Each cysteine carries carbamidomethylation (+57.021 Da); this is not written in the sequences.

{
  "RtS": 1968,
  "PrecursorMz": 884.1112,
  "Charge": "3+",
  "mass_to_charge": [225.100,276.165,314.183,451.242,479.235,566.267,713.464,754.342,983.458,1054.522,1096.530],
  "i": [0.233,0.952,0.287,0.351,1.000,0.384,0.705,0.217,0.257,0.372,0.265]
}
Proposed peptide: AGGGVHSTSSAALPASPAALAGEERETR
Estimated confidence: about even
Precursor neutral mass: 2649.312 Da
Peak annotations: 276.165 -> y2 +TR, 479.235 -> b6, 566.267 -> b7 +S, 754.342 -> b9 +TS, 983.458 -> b12 +SAA, 1096.530 -> b13 +L, 225.100 -> b4-H2O, 451.242 -> a6

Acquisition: The sample originates from Microbacterium sp. Recorded for this sample: strain: HG3. The digest was prepared with trypsin. Spectrometer: Q Exactive HF.